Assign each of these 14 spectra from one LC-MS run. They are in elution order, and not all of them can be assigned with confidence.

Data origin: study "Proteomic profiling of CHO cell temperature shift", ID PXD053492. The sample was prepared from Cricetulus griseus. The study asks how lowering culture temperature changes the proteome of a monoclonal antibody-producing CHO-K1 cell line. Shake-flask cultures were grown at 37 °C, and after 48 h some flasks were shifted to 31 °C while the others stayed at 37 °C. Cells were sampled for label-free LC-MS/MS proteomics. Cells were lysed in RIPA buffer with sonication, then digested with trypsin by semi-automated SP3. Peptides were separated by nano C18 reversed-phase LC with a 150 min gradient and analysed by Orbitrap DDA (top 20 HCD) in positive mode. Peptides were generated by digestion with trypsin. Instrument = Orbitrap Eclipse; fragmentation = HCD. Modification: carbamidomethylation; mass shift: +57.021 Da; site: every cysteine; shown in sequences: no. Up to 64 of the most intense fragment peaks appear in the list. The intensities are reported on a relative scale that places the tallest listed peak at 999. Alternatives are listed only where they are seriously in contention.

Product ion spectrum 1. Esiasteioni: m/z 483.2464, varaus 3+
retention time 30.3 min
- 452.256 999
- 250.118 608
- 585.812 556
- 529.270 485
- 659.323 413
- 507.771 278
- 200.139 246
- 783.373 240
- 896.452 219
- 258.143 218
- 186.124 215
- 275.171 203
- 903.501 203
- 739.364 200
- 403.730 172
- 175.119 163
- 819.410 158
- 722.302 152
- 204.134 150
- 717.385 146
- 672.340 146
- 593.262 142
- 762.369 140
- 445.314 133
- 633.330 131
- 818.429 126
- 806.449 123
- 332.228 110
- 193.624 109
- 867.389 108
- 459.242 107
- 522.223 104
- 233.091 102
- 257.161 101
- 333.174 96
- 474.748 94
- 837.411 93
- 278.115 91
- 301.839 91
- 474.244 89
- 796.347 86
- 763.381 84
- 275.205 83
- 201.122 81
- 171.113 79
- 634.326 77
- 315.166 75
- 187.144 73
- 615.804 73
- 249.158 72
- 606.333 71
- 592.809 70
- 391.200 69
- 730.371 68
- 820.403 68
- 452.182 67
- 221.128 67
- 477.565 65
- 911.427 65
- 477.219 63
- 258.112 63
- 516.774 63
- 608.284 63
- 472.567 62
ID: NYLGNRPVGSDQK
How sure: highly likely, 90%
Molecular formula: C61H98N20O21; Neutral mass: 1446.717 Da; Residues whose order the peaks leave open: N1-Y2, G4-R6, V8-D11, Q12-K13
What each peak is:
275.171 → y2
633.330 → y6
730.371 → y7
529.270 → y10^2
585.812 → y11^2
278.115 → b2
391.200 → b3
257.161 → y2-H2O
258.143 → y2-NH3
250.118 → a2
477.565 → parent-NH3^3

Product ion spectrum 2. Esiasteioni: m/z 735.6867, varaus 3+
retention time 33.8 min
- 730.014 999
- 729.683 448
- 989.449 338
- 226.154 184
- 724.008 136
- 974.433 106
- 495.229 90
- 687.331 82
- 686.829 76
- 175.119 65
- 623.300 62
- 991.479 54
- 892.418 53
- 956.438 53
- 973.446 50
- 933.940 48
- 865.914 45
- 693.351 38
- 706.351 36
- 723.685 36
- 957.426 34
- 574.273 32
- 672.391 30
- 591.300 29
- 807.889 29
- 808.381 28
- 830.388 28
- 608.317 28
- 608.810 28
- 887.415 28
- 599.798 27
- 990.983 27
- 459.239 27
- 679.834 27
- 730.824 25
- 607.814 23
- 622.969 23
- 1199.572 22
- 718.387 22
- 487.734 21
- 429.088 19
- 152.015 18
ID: QPLHDQQGSPKPGEESLSDR
How sure: highly likely, 90%
Molecular formula: C91H145N29O35; Neutral mass: 2204.038 Da; Residues whose order the peaks leave open: Q1-L3, H4-D5, G8-S9, P10-K11, G13-E14, E15-D19
What each peak is:
175.119 → y1
706.351 → y6
892.418 → y8
989.449 → y9
495.229 → y9^2
607.814 → y11^2
679.834 → y13^2
807.889 → y15^2
933.940 → y17^2
591.300 → b5
991.479 → b9
608.810 → b11^2
459.239 → b4-NH3
574.273 → b5-NH3
830.388 → b7-NH3
887.415 → b8-NH3
973.446 → b9-H2O
974.433 → b9-NH3
1199.572 → b11-NH3
599.798 → b11-H2O^2
729.683 → parent-H2O^3
730.014 → parent-NH3^3
226.154 → int PK
608.317 → y11^2 iso1

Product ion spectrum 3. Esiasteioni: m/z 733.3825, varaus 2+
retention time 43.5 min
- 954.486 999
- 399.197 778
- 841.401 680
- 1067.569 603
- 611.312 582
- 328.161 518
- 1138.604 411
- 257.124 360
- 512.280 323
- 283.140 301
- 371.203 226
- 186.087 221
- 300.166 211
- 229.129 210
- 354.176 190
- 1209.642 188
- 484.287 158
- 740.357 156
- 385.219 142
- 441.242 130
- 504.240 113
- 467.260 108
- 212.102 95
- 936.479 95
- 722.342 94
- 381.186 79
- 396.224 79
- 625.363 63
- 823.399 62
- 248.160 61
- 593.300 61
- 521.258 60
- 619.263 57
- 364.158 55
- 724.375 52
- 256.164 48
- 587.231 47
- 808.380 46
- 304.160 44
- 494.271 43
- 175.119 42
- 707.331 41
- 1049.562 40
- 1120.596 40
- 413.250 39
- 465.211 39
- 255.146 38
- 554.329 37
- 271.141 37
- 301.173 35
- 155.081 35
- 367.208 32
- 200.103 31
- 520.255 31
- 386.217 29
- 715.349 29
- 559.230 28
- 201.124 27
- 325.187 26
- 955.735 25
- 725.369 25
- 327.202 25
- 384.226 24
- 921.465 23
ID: AGGAAAIITEPEHTK
How sure: almost certain, 99%
Molecular formula: C63H104N18O22; Neutral mass: 1464.750 Da; Residues whose order the peaks leave open: A1-G3, P11-E12, T14-K15
What each peak is:
248.160 → y2
385.219 → y3
611.312 → y5
740.357 → y6
841.401 → y7
954.486 → y8
1067.569 → y9
1138.604 → y10
1209.642 → y11
186.087 → b3
257.124 → b4
328.161 → b5
399.197 → b6
512.280 → b7
625.363 → b8
367.208 → y3-H2O
593.300 → y5-H2O
722.342 → y6-H2O
823.399 → y7-H2O
936.479 → y8-H2O
1049.562 → y9-H2O
1120.596 → y10-H2O
381.186 → b6-H2O
494.271 → b7-H2O
229.129 → a4
300.166 → a5
371.203 → a6
484.287 → a7
724.375 → parent-H2O^2
200.103 → int GAA
256.164 → int AAI
271.141 → int GAAA
327.202 → int AAAI
364.158 → int PEH
465.211 → int PEHT

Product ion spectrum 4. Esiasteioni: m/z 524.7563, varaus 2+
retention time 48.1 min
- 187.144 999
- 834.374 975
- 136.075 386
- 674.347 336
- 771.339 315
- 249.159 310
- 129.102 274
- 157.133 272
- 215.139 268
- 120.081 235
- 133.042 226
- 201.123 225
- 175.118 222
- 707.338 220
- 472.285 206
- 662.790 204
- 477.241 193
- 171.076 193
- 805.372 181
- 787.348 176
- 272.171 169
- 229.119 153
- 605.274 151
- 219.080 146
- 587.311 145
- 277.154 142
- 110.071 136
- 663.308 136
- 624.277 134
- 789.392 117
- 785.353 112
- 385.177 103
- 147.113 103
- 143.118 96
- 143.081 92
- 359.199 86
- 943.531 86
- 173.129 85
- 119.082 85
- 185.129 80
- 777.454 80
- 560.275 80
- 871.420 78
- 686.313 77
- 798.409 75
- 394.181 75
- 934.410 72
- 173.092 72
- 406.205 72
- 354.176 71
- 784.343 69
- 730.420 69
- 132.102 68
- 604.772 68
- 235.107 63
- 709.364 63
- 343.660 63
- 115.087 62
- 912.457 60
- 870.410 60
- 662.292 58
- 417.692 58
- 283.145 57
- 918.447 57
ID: TLCSDLSPR
How sure: almost certain, 99%
Molecular formula: C42H73N13O16S; Neutral mass: 1047.498 Da; Residues whose order the peaks leave open: T1-L2
What each peak is:
175.118 → y1
272.171 → y2
359.199 → y3
472.285 → y4
587.311 → y5
674.347 → y6
834.374 → y7
417.692 → y7^2
215.139 → b2
187.144 → a2
133.042 → immonium C(cam)
Looks chimeric with: IYFM[+15.9949]AGSSR/2 at m/z 524.25, with b2 277.154, y4 406.205, y5 477.241, y6 624.277, y7 771.339, y8 934.410

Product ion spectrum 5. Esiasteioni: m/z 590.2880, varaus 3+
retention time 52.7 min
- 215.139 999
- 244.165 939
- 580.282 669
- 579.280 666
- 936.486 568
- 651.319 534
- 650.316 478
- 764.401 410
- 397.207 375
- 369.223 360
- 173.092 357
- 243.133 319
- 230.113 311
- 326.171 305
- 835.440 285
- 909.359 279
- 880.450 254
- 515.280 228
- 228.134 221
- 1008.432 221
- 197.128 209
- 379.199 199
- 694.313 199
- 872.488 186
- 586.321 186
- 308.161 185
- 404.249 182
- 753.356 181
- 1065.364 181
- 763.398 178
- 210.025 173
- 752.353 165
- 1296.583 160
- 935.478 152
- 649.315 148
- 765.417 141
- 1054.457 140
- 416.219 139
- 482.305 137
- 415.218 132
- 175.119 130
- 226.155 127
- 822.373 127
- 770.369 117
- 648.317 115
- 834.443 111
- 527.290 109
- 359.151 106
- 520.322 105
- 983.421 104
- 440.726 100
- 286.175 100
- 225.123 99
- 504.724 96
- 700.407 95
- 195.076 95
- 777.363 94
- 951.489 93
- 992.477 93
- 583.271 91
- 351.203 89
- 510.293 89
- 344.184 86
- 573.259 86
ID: TQELAFATHQDPADPK
How sure: highly likely, 90%
Molecular formula: C77H117N21O27; Neutral mass: 1767.842 Da; Residues whose order the peaks leave open: T1-Q2, A5-H9, Q10-D11, P12-D14, P15-K16
What each peak is:
244.165 → y2
527.290 → y5
770.369 → y7
649.315 → y12^2
230.113 → b2
359.151 → b3
226.155 → y2-H2O
752.353 → y7-H2O
753.356 → y7-NH3
Looks chimeric with: EITALAPSTM[+15.9949]K/2 at m/z 589.31, with b2 243.133, b3 344.184, b4 415.218, y5 579.280, y6 650.316, y7 763.398, y8 834.443

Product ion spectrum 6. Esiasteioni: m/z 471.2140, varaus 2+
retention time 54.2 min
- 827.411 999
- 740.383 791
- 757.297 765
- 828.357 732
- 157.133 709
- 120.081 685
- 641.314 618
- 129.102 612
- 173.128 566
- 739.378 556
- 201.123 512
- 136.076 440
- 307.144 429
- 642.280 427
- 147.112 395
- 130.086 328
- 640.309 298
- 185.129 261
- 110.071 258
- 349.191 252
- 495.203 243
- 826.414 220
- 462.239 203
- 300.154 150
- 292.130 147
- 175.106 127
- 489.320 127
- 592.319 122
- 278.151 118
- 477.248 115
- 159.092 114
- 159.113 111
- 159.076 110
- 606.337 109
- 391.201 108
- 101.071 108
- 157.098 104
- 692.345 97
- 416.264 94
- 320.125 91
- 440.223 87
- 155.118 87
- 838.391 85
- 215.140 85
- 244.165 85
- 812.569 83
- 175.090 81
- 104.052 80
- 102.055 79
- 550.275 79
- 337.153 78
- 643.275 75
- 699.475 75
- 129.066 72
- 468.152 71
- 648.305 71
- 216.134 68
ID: IADFGMCK
How sure: almost certain, 98%
Molecular formula: C40H64N10O12S2; Neutral mass: 940.413 Da; Residues whose order the peaks leave open: I1-A2, G5-M6
What each peak is:
147.112 → y1
307.144 → y2
495.203 → y4
757.297 → y6
185.129 → b2
300.154 → b3
129.102 → y1-H2O
130.086 → y1-NH3
157.133 → a2
320.125 → int DFG
104.052 → immonium M
120.081 → immonium F
Looks chimeric with: LSVYQAMK/2 at m/z 470.25, with b2 201.123, y2 278.151, y3 349.191, y4 477.248, y5 640.309, y6 739.378, y7 826.414

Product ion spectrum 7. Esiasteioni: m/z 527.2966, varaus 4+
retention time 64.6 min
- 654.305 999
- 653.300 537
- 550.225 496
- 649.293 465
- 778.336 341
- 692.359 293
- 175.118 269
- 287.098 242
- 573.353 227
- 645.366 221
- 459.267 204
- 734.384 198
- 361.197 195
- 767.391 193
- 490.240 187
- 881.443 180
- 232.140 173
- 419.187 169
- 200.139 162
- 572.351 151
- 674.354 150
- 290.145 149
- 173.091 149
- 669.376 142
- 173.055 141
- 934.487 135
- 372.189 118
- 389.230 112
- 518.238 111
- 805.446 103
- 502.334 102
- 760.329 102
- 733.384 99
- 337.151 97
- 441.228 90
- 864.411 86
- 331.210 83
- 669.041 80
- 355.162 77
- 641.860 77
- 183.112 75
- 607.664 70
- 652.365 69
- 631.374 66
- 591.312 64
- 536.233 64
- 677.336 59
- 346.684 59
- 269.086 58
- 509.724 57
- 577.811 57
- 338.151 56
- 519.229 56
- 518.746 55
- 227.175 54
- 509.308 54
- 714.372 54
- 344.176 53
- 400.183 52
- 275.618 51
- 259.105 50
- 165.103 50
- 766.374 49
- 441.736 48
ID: TALGRPLDKHEGSLETLLR
How sure: highly likely, 90%
Molecular formula: C91H156N28O29; Neutral mass: 2105.157 Da; Residues whose order the peaks leave open: G4-D8, H10-L14, T16-L18
What each peak is:
175.118 → y1
502.334 → y4
631.374 → y5
577.811 → y10^2
641.860 → y11^2
607.664 → y16^3
645.366 → y17^3
669.041 → y18^3
173.091 → b2
669.376 → y18^3 iso1

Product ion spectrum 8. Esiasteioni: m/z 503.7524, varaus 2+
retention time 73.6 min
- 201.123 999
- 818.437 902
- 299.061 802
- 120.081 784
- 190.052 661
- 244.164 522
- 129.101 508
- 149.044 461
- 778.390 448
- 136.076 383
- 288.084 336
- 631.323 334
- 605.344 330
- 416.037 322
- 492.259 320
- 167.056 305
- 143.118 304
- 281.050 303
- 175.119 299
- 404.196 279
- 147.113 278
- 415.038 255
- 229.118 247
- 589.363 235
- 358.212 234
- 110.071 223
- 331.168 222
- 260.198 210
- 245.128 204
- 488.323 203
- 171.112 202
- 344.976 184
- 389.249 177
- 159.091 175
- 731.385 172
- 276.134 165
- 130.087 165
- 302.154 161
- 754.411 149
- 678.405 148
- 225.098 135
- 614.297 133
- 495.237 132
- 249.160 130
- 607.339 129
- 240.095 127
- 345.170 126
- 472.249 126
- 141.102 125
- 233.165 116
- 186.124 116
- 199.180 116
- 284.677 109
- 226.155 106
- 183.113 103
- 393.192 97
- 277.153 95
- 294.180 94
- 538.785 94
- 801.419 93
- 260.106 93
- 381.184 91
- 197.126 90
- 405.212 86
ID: DLFQVCPK
How sure: almost certain, 99%
Molecular formula: C45H71N11O13S; Neutral mass: 1005.490 Da; Residues whose order the peaks leave open: D1-L2, Q4-V5
What each peak is:
147.113 → y1
244.164 → y2
404.196 → y3
631.323 → y5
778.390 → y6
229.118 → b2
129.101 → y1-H2O
130.087 → y1-NH3
226.155 → y2-H2O
614.297 → y5-NH3
381.184 → y6-NH3^2
201.123 → a2
495.237 → parent-NH3^2
120.081 → immonium F

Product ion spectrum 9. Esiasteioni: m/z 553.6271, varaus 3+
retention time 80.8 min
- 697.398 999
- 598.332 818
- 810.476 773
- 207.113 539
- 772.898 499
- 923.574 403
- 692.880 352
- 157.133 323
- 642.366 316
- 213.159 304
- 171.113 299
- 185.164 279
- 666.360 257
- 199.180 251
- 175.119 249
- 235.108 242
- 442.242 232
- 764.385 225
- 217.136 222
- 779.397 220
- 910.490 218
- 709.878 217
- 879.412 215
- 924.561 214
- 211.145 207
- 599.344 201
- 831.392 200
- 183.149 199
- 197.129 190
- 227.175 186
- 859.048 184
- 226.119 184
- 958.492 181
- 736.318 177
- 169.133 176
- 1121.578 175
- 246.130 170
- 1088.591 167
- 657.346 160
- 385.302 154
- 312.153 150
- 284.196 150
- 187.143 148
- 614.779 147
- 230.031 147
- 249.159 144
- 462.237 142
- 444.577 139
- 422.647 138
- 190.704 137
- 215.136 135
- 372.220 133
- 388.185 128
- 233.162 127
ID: FSDTDGLLIVGVHSAK
How sure: highly likely, 90%
Molecular formula: C74H119N19O24; Neutral mass: 1657.859 Da; Residues whose order the peaks leave open: F1-S2, D3-L7, G11-V12, H13-K16
What each peak is:
442.242 → y4
598.332 → y6
697.398 → y7
923.574 → y9
235.108 → b2
736.318 → b7
831.392 → b8-H2O
207.113 → a2
284.196 → int GLL

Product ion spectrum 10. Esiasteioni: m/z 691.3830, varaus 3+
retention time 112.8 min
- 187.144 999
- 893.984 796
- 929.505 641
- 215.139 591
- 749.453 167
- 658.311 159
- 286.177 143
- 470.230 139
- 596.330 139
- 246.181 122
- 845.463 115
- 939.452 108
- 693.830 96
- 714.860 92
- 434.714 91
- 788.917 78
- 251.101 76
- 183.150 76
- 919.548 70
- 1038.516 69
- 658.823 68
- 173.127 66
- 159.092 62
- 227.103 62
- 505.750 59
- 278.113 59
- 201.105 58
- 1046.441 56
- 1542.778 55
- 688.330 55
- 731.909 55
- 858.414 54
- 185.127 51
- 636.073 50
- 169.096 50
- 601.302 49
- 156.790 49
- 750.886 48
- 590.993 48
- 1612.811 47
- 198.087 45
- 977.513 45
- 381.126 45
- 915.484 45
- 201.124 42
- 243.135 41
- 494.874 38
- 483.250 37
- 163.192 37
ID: TLAPLDREEQAVYNLLVK
How sure: highly likely, 90%
Molecular formula: C93H154N24O29; Neutral mass: 2071.127 Da; Residues whose order the peaks leave open: T1-L2, D6-Q10, A11-V12, Y13-L16, V17-K18
What each peak is:
246.181 → y2
749.453 → y6
919.548 → y8
788.917 → y13^2
845.463 → y14^2
893.984 → y15^2
596.330 → y15^3
929.505 → y16^2
215.139 → b2
286.177 → b3
187.144 → a2
169.096 → int AP
185.127 → int LA
278.113 → int YN

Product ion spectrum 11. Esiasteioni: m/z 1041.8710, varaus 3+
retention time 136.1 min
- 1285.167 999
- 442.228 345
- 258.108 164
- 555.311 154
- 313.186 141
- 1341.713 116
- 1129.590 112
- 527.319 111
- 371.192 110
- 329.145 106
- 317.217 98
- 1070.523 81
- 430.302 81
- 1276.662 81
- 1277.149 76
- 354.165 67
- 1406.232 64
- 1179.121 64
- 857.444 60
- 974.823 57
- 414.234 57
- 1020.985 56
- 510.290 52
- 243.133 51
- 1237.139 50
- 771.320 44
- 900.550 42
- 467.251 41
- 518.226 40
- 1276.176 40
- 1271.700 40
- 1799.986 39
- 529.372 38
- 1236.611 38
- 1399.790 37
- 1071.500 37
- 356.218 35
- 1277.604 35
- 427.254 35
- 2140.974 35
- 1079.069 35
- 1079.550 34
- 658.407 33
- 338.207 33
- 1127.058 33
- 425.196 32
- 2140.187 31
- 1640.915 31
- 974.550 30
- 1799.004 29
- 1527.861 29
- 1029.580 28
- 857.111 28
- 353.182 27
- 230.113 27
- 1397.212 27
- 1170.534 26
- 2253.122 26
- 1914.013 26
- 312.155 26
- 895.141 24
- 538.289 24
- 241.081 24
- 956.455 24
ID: LAQELPDVTNEDSALQKELEELEVILGK
How sure: highly likely, 90%
Molecular formula: C136H227N33O50; Neutral mass: 3122.591 Da; Residues whose order the peaks leave open: L1-Q3, P6-D7, N10-E11, S13-A14, E18-L19, E21-L22, L26-K28
What each peak is:
317.217 → y3
430.302 → y4
529.372 → y5
658.407 → y6
900.550 → y8
1029.580 → y9
1271.700 → y11
1399.790 → y12
1527.861 → y13
1640.915 → y14
1799.004 → y16
1914.013 → y17
1079.069 → y19^2
1129.590 → y20^2
1179.121 → y21^2
1285.167 → y23^2
1341.713 → y24^2
1406.232 → y25^2
313.186 → b3
442.228 → b4
555.311 → b5
1276.176 → y23-H2O^2
1276.662 → y23-NH3^2
1397.212 → y25-H2O^2
425.196 → b4-NH3
538.289 → b5-NH3
414.234 → a4
527.319 → a5
230.113 → int QE-CO
243.133 → int EL
258.108 → int QE
312.155 → int PDV
329.145 → int AQE
353.182 → int QEL-H2O
371.192 → int QEL

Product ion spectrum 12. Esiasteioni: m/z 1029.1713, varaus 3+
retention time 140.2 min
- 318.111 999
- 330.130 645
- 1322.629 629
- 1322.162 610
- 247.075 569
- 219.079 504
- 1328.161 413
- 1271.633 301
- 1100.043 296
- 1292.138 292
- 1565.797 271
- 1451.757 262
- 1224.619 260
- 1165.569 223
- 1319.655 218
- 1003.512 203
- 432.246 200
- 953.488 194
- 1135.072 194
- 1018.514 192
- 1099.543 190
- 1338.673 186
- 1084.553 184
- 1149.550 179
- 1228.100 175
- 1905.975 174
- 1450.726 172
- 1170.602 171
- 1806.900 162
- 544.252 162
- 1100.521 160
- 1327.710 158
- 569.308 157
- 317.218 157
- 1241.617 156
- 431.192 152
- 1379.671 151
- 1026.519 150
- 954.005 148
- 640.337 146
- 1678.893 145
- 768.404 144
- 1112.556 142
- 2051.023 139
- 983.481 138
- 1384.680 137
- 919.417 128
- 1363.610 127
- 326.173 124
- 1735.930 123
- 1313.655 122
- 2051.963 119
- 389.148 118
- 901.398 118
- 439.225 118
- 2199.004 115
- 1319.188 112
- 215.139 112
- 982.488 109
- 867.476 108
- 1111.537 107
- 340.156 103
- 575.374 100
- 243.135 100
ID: AEEITSDATYVVQDLATLFDELQKEEK
How sure: highly likely, 90%
Molecular formula: C135H213N31O51; Neutral mass: 3084.492 Da; Residues whose order the peaks leave open: A1-E3, Y10-V11, Q13-L15, T17-L18, D20-K27
What each peak is:
1018.514 → y8
1165.569 → y9
1379.671 → y11
1450.726 → y12
1806.900 → y15
1905.975 → y16
953.488 → y16^2
1084.553 → y18^2
1135.072 → y19^2
1170.602 → y20^2
1228.100 → y21^2
1271.633 → y22^2
1322.162 → y23^2
330.130 → b3
544.252 → b5
1313.655 → y23-NH3^2
2051.023 → b19-NH3

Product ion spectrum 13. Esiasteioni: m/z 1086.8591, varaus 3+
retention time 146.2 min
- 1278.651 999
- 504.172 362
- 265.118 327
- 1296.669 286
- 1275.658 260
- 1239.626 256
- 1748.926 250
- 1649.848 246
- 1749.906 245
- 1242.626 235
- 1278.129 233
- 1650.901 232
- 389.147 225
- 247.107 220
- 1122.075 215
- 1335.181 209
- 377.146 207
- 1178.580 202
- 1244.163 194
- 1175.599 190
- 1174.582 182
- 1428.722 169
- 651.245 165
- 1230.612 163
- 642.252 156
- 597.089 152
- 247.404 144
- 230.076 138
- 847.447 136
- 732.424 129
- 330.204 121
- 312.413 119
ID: EYNDFLEEVEEIVFNLTNNVDLENTKK
How sure: about even, 60%
Neutral mass: 3257.555 Da
What each peak is:
732.424 → y6
847.447 → y7
1275.658 → y11
1649.848 → y14
1748.926 → y15
1174.582 → y20^2
1230.612 → y21-NH3^2
389.147 → b3-H2O
504.172 → b4-H2O
651.245 → b5-H2O
265.118 → a2
377.146 → int NDF

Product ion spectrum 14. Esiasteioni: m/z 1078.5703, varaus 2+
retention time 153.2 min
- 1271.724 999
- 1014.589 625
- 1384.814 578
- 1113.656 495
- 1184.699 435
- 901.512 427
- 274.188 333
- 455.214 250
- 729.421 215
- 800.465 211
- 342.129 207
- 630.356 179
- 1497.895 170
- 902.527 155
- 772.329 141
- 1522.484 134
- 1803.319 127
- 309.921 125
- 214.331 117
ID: DTTPDELLSAVLTAVLQDVR
How sure: almost certain, 99%
Molecular formula: C93H158N24O34; Neutral mass: 2155.126 Da; Residues whose order the peaks leave open: D1-E6, L16-D18, V19-R20
What each peak is:
274.188 → y2
630.356 → y5
729.421 → y6
800.465 → y7
901.512 → y8
1014.589 → y9
1113.656 → y10
1184.699 → y11
1271.724 → y12
1384.814 → y13
1497.895 → y14
772.329 → b7
342.129 → int PDE
455.214 → int PDEL